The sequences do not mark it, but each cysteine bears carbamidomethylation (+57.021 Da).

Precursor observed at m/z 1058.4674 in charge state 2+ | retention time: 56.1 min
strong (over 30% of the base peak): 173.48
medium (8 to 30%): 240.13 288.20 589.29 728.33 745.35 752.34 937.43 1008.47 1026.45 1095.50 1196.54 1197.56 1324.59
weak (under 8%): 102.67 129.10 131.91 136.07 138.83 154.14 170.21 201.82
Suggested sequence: (pyro)-QKFEEM(ox)QTSAGQYGEDLR
Probability: 0.90
Modified residues: cyclisation to pyroglutamate on the N-terminus and oxidation on M6
Chemical formula: C89H134N24O34S
Share of listed intensity explained: 41%
Backbone bonds with an ion: 9 of 17
From protein: Keratin, type II cytoskeletal 8 (H4Q32_012268, A0ABQ8MPB2)
Location: 319-336
Species: Labeo rohita
Measured neutral mass: 2114.920 Da
Peaks accounted for: 288.20 y2, 1196.54 y11, 1095.50 y10, 937.43 y8, 589.29 y5, 1324.59 y12, 1008.47 y9, 752.34 y6, 240.13 b2, 136.07 Y immonium

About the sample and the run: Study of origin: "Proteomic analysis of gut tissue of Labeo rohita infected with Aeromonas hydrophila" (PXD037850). Sample source (organism): Labeo rohita. Experimental condition: material: intestine tissue; treatment: vehicle (PBS injection); time: 48 hours post infection. The protease used was trypsin. Run on Orbitrap Fusion, fragmented with HCD.